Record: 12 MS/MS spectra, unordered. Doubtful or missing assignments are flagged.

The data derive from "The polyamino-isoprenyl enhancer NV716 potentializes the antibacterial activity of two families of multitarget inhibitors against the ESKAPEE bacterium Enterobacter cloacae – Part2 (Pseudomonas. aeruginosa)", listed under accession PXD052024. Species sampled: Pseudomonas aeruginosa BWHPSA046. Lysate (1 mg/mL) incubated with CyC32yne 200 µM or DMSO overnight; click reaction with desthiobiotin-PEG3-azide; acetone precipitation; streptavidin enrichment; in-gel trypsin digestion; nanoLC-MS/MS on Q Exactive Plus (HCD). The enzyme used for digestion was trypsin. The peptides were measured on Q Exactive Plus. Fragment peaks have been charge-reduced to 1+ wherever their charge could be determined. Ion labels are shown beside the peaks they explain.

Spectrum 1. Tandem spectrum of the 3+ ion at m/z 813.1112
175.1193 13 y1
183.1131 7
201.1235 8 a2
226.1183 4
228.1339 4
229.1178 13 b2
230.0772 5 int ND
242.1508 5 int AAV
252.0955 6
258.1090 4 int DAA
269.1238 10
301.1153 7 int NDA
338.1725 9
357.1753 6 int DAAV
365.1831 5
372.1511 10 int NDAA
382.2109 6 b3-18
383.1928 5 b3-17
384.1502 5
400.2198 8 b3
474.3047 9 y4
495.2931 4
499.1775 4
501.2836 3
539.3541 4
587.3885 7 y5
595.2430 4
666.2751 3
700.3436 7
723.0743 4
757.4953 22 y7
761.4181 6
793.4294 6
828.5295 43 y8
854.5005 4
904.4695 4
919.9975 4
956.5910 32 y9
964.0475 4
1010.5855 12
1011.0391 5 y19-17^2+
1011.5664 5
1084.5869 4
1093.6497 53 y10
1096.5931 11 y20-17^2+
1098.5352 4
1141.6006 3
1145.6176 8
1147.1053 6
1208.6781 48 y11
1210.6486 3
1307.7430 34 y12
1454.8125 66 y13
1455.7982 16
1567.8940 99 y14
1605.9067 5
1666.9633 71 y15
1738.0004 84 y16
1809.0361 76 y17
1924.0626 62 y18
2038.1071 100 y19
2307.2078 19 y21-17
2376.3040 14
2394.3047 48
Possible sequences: {"LDK[+43.0058]NDAAVLFVDHQAGLLSLVR": "90%"}
Chemical formula: C108H177N31O33 | Error: -0.3 ppm | Precursor neutral mass: 2436.312 Da | Residues the ladder does not order: L1-D2, G16-L17, S19-V21

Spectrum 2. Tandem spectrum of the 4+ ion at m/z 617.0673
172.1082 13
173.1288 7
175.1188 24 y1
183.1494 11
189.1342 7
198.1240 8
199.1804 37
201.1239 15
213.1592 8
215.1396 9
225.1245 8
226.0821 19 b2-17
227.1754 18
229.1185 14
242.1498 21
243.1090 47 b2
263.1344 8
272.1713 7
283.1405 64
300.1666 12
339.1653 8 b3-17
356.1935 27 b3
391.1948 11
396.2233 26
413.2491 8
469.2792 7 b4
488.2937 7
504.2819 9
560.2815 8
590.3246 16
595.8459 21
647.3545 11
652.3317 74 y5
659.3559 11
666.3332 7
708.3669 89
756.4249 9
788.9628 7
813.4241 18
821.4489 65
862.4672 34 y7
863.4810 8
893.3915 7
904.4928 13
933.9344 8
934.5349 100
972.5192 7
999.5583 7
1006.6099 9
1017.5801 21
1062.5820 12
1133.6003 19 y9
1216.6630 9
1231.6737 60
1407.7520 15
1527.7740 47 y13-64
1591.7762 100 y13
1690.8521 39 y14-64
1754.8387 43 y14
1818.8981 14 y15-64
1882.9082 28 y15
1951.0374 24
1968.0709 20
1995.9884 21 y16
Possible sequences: {"NQLILQYPM[+15.9949]VDRDPLPHWGR isolated at M+1": "95%", "NQLILQ[+0.9840]YPM[+15.9949]VDRDPLPHWGR": "5%"}
A deamidated peptide is hard to tell from a heavier isotope of the unmodified one.
Chemical formula: C111H170N32O30S | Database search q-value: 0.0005 | Source protein: 5-methylphenazine-1-carboxylate 1-monooxygenase (phzS, Q9HWG9) | Precursor neutral mass: 2464.240 Da (M+1 peak) | Residues the ladder does not order: N1-Q2, P8-D11, R12-D13, P14-L15, P16-G19

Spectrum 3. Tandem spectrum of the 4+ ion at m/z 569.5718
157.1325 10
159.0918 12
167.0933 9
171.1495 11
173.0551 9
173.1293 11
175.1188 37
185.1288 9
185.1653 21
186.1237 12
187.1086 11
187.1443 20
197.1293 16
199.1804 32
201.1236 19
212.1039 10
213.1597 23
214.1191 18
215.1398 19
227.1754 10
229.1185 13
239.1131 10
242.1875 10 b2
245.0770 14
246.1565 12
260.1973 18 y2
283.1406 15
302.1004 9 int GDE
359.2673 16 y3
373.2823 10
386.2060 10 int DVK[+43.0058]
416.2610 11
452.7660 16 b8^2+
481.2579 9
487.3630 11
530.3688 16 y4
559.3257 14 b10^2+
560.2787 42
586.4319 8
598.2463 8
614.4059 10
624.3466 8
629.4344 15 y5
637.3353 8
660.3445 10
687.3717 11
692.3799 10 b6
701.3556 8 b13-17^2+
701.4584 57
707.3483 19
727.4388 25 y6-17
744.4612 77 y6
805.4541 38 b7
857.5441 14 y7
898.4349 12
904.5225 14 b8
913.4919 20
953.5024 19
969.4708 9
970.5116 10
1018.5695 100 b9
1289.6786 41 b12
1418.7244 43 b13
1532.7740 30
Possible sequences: {"IKHPSEIVNVGDEIDVK[+43.0058]VLK": "90%"}
Chemical formula: C101H171N27O32 | Error: -0.1 ppm | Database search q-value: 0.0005 | Source protein: Small ribosomal subunit protein bS1 (rpsA, Q9HZ71) | Precursor neutral mass: 2274.258 Da | Residues the ladder does not order: I1-K2, H3-E6, G11-D12, L19-K20

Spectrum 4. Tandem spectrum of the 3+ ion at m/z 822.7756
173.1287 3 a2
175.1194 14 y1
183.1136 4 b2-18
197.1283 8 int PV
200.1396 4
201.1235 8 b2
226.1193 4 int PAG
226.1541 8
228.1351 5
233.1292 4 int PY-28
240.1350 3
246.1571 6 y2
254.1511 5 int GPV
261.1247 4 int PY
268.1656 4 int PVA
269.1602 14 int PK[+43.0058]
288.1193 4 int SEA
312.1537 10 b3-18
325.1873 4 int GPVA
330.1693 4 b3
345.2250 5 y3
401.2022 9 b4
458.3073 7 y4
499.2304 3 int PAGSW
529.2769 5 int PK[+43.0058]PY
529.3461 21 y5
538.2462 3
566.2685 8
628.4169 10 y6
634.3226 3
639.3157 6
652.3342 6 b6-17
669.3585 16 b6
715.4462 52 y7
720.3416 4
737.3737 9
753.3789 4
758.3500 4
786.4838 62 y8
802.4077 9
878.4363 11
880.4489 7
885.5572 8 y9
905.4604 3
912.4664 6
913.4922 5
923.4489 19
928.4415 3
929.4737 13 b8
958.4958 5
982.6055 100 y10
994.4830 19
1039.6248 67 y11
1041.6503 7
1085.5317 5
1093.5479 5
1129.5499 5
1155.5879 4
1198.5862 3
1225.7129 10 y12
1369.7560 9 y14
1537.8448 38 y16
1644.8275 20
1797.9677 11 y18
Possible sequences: {"LSEAPK[+43.0058]PYPAGSWGPVASVALVAR": "90%"}
Chemical formula: C113H176N30O32 | Error: -0.7 ppm | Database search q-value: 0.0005 | Source protein: Glucose-6-phosphate 1-dehydrogenase (zwf, O68282) | Precursor neutral mass: 2465.305 Da | Residues the ladder does not order: L1-S2, P5-K6, P7-Y8, P9-A10, G11-S12

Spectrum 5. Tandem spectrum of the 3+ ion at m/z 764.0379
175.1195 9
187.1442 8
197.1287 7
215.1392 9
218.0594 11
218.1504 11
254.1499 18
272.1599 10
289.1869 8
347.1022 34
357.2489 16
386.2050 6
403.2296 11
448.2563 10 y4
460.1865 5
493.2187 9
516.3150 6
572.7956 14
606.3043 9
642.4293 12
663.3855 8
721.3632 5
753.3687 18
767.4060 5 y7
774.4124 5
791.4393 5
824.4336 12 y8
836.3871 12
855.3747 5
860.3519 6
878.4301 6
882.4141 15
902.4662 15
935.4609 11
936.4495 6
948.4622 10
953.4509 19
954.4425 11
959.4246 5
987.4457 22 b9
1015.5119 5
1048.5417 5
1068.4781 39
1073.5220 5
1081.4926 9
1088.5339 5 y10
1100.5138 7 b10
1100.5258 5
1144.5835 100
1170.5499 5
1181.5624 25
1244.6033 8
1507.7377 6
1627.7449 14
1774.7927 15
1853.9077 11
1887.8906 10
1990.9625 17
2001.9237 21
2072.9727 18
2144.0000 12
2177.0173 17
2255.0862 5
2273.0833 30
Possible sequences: {"SARPC[+57.0215]ASQELTTYGFTAPFGK isolated at M+1": "90%"}
Chemical formula: C101H153N27O32S | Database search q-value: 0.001 | Source protein: Recombination-associated protein RdgC (rdgC, Q9HYX7) | Precursor neutral mass: 2289.092 Da (M+1 peak) | Residues the ladder does not order: S1-E9, T12-Y13, F15-A17, P18-K21

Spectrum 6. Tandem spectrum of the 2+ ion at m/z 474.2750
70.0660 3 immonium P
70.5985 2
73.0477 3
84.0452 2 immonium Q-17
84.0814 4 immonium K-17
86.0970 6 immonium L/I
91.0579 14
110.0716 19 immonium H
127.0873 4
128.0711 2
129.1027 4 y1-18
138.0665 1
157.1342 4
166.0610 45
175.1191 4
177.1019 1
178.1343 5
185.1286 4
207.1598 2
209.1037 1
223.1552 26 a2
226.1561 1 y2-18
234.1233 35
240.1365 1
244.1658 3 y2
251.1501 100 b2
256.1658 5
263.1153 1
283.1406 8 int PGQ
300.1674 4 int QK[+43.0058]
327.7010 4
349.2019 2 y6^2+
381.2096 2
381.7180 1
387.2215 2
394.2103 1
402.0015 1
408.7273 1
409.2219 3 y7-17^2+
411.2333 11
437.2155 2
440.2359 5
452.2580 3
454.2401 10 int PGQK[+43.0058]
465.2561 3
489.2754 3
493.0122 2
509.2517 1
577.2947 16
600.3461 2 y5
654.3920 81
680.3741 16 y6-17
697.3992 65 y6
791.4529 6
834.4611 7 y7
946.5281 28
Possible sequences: {"LHPGQK[+43.0058]PK": "80%"}
Precursor neutral mass: 946.535 Da

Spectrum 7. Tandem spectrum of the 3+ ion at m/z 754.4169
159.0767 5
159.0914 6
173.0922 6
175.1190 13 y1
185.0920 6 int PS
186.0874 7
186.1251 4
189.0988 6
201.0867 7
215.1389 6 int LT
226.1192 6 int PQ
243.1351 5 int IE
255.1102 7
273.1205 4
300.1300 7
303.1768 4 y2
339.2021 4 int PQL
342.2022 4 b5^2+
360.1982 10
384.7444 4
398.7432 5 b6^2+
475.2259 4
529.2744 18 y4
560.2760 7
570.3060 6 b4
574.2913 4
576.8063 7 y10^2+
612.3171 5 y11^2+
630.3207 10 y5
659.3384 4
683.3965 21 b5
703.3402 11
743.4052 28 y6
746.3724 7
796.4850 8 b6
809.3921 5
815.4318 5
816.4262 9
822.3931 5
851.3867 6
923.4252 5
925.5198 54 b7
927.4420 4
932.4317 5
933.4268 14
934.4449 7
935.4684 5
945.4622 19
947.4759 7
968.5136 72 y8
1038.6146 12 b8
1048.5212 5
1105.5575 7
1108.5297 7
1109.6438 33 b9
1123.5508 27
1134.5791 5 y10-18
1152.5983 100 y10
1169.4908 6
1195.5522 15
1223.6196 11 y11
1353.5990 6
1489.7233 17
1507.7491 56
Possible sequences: {"RNQK[+43.0058]LIEIAPSPQLTPEQR": "85%"}
Chemical formula: C97H165N31O31 | Error: +0.0 ppm | Precursor neutral mass: 2260.229 Da | Residues the ladder does not order: R1-K4, P10-S11, P12-Q13, P16-E17

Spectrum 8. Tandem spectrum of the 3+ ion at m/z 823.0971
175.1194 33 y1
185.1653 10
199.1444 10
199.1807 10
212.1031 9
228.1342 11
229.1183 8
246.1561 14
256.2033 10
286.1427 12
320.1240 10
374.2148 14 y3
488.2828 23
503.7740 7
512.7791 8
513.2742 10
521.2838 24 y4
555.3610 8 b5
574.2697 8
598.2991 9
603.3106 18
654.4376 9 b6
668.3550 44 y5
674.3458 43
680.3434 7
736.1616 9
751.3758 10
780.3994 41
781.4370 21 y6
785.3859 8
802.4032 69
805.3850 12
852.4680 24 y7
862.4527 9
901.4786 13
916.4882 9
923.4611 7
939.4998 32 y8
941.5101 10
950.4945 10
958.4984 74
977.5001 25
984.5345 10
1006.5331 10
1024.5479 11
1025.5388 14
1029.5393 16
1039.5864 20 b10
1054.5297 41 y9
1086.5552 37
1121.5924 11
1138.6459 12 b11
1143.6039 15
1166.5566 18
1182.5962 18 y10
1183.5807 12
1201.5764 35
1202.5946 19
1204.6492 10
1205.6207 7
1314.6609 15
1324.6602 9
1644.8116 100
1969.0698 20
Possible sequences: {"K[+43.0058]AAKIVNVGDVM[+15.9949]QDSALFFAQR": "65%", "KAAK[+43.0058]IVNVGDVM[+15.9949]QDSALFFAQR": "20%"}
The peaks do not settle the modification site.
Source protein: UDP-2,3-diacetamido-2,3-dideoxy-D-glucuronate 2-epimerase (wbpI, G3XD61) | Precursor neutral mass: 2466.269 Da

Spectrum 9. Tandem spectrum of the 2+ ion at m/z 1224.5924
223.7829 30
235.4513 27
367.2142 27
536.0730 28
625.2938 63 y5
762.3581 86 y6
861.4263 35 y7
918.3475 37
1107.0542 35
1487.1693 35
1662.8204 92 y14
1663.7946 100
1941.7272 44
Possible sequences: {"GVAAAGAEGTPTEFVIDVHGETYR isolated at M+1": "60%"}
Precursor neutral mass: 2447.170 Da (M+1 peak)

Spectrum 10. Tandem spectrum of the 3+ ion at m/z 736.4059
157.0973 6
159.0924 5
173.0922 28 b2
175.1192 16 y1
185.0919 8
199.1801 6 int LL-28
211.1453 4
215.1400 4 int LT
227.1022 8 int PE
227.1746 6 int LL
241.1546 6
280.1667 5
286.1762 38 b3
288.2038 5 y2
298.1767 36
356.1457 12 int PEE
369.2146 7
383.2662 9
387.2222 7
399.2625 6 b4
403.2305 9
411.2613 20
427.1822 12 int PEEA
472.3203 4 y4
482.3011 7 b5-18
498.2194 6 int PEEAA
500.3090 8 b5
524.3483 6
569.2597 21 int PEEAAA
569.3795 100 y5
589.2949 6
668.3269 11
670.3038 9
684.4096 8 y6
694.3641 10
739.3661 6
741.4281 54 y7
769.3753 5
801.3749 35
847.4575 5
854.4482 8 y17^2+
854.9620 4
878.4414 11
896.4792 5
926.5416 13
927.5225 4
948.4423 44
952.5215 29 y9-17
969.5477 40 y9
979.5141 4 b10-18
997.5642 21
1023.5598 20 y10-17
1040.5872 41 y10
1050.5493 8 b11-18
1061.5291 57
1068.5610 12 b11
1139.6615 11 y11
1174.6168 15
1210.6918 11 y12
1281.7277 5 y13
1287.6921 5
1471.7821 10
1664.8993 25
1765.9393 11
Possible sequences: {"TALLTPEEAAAVAGK[+43.0058]GDPALLR": "90%"}
Chemical formula: C96H163N27O32 | Error: +0.1 ppm | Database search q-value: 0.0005 | Precursor neutral mass: 2206.196 Da | Residues the ladder does not order: T1-A2, P6-A9, G14-K15, A19-L20

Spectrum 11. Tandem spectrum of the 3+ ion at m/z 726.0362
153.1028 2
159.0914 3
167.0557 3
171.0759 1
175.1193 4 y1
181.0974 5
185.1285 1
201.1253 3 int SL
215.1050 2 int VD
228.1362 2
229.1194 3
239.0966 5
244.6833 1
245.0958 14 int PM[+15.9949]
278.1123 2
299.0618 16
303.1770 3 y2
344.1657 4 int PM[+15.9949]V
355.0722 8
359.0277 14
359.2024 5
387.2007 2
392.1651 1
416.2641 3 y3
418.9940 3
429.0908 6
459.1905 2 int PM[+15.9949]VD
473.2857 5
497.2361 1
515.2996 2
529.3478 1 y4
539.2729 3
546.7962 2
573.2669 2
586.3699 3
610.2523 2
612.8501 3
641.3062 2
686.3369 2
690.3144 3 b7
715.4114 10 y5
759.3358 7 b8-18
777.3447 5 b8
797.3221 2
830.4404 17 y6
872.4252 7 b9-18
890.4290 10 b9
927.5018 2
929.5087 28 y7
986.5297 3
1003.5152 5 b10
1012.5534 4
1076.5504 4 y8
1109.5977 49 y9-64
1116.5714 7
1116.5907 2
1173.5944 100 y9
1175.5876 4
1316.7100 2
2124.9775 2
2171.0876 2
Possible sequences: {"FGLEGGESLIPM[+15.9949]VDE[+57.0215]IIQR": "70%"}
Precursor neutral mass: 2175.087 Da

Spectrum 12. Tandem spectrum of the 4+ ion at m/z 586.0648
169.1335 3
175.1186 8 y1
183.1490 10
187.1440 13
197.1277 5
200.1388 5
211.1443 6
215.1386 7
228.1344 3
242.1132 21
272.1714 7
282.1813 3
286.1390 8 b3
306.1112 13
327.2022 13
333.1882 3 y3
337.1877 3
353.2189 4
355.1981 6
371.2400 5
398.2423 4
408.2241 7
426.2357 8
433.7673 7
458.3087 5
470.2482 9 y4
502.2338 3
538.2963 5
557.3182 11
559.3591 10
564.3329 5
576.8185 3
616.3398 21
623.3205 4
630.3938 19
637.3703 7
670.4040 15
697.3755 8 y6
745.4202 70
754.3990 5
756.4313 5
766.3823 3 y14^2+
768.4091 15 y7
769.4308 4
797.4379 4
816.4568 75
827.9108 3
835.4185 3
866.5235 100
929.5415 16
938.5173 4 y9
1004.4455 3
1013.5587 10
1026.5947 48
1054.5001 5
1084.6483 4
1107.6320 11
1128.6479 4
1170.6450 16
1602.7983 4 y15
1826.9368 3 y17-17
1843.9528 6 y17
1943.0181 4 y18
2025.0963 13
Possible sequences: {"GVELVQLAH[+57.0215]GNDLAVANIHASR": "25%", "GVELVQLAHGND[+57.0215]LAVANIHASR": "10%"}
The peaks do not settle the modification site.
Precursor neutral mass: 2340.230 Da